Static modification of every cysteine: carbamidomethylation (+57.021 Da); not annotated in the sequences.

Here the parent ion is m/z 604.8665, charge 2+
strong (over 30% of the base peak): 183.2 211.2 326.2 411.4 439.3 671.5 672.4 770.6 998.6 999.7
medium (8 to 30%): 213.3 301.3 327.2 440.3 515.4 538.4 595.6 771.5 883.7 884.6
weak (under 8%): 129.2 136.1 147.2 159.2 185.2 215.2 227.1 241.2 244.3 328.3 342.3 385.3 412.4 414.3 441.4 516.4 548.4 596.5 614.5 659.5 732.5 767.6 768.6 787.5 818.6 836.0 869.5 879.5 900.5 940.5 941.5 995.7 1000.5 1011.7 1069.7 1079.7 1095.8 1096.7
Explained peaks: 147.2 y_1, 244.3 y_2, 301.3 y_3, 414.3 y_4, 515.4 y_5, 614.5 y_6, 671.5 y_7, 770.6 y_8, 883.7 y_9, 998.6 y_10, 1069.7 y_11, 211.2 b_2, 326.2 b_3, 439.3 b_4, 538.4 b_5, 129.2 y_1-H2O, 227.1 y_2-NH3, 183.2 a_2, 411.4 a_4, 767.6 a_8, 440.3 b_4+i, 516.4 y_5+i, 672.4 y_7+i, 771.5 y_8+i, 884.6 y_9+i, 999.7 y_10+i
Candidate sequences:
* (+26.02)-LADLVGVTLGPK [0.85]
Precursor error: +0.7 ppm; Order not fixed by the main ion series: none

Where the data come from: The sample was taken from Arabidopsis thaliana. Recorded for this sample: material: seedlings; time: 10 days old. Digestion of the proteins employed trypsin. The instrument used was Orbitrap Fusion. Fragments were measured at unit resolution, so match them within 0.5 m/z.